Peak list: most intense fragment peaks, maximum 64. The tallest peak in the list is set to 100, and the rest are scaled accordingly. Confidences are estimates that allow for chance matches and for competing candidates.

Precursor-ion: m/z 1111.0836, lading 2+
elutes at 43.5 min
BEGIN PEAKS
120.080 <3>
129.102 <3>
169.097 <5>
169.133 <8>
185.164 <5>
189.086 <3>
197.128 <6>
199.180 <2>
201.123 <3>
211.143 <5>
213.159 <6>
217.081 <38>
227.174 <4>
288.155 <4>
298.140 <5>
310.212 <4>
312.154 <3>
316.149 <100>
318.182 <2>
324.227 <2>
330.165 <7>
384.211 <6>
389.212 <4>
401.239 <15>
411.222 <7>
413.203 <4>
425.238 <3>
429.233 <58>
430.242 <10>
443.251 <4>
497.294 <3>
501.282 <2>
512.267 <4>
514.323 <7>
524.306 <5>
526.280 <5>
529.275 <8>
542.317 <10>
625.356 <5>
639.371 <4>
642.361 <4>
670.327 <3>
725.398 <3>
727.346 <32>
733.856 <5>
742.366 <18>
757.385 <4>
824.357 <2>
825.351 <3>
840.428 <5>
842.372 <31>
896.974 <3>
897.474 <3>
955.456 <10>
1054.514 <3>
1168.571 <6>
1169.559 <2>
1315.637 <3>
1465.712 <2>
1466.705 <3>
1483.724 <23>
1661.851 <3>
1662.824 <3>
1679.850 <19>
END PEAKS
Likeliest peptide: SEVILPVPAFNVIN(+0.98)GGSHAGNK
Confidence: confident
Molecular formula: C99H157N27O31; Calculated monoisotopic mass: 2220.1539 Da; Precursor error: -0.6 ppm; Matched intensity: 87%; Bond coverage: 13 of 21; Protein: Alpha-enolase (ENO1, P06733); Location: 141-162; Taxon: Homo sapiens; Observed mass: 2220.153 Da; Residues the ladder does not order: S1-E2, P8-A9, N11-V12, G16-H18, A19-K22
Interpreted peaks:
  120.080 F immonium
  129.102 y1-H2O
  169.097 internal PA
  169.133 internal PV-CO
  185.164 internal VI-CO
  189.086 a2
  197.128 internal PV
  199.180 internal IL-CO
  211.143 internal LP
  213.159 internal VI
  217.081 b2
  227.174 internal IL
  288.155 a3
  298.140 b3-H2O
  310.212 internal LPV
  316.149 b3
  324.227 internal ILP
  389.212 y4
  401.239 a4
  411.222 b4-H2O
  429.233 b4
  514.323 a5
  524.306 b5-H2O
  529.275 internal PAFNV
  542.317 b5
  639.371 b6
  642.361 internal PAFNVI
  670.327 y7
  727.346 y8
  733.856 y15-NH3^2+
  742.366 y15^2+
  824.357 y9-H2O
  825.351 y9-NH3
  840.428 y17^2+
  842.372 y9
  896.974 y18^2+
  897.474 y18^2+ iso1
  955.456 y10
  1168.571 y12
  1315.637 y13
  1465.712 y15-H2O
  1466.705 y15-NH3
  1483.724 y15
  1662.824 y17-NH3
  1679.850 y17

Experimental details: Organism: Homo sapiens. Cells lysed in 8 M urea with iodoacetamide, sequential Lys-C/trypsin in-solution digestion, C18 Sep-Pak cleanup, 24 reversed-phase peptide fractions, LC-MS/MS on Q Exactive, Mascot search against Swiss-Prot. The data were collected using HCD fragmentation.